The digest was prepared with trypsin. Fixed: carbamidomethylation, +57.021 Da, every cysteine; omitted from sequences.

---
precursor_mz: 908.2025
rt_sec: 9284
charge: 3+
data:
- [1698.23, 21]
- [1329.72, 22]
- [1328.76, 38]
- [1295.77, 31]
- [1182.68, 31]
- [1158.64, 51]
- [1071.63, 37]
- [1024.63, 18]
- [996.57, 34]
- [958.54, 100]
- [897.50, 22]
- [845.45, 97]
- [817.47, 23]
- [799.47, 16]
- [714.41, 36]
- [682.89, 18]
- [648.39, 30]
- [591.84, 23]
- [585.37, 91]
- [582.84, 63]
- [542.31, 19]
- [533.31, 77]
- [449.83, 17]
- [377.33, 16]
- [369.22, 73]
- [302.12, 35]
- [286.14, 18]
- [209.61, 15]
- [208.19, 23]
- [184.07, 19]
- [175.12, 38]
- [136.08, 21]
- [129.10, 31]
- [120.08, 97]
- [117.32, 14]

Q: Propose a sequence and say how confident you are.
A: EQRISGLLVSVLVGLSILMEPILSR
Reliability: 99%

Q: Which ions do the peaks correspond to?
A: 958.54 y(8) | 845.45 y(7) | 585.37 y(5) | 533.31 b(10)-H2O^2+ | 582.84 b(11)-H2O^2+ | 1158.64 y(10) | 1328.76 y(12) | 175.12 y(1) | 1071.63 y(9) | 714.41 y(6) | 996.57 b(9) | 1182.68 b(11) | 1295.77 b(12) | 648.39 b(12)^2+ | 817.47 b(16)-H2O^2+ | 591.84 b(11)^2+ | 542.31 b(10)^2+

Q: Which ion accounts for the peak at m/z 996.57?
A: m/z 996.57 is due to b(9), that is, the first 9 residues (EQRISGLLV), charge 1+.

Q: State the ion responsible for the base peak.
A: The peak at m/z 958.54 comes from y(8), that is, the last 8 residues (LMEPILSR), charge 1+.

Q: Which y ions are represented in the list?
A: y1, y5, y6, y7, y8, y9, y10 and y12.

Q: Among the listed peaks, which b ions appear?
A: b9, b10, b11 and b12.